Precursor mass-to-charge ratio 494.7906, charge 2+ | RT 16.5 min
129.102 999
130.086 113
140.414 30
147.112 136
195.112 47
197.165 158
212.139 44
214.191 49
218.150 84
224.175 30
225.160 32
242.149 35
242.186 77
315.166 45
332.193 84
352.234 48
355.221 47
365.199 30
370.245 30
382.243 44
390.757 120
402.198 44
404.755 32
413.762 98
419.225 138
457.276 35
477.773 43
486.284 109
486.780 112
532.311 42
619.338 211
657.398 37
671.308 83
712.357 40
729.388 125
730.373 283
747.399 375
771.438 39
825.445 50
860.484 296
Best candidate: KIQSLSNAK (confidence 99%)
Modifications: none; Cleavages seen: 8 of 8; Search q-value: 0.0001; Precursor neutral mass: 987.567 Da; Residues the ladder does not order: none
Annotation: 147.112 is y1, 218.150 is y2, 332.193 is y3, 419.225 is y4, 532.311 is y5, 619.338 is y6, 747.399 is y7, 860.484 is y8, 242.186 is b2, 370.245 is b3, 457.276 is b4, 657.398 is b6, 771.438 is b7, 129.102 is y1-18, 130.086 is y1-17, 315.166 is y3-17, 402.198 is y4-17, 729.388 is y7-18, 730.373 is y7-17, 365.199 is y7-18^2+, 224.175 is b2-18, 225.160 is b2-17, 352.234 is b3-18, 825.445 is b8-17, 214.191 is a2, 486.284 is precursor-17^2+, 242.149 is int. IQ

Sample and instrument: Sample from Marchantia polymorpha. Protease: trypsin. Spectra were recorded on Orbitrap Exploris 480 using HCD fragmentation.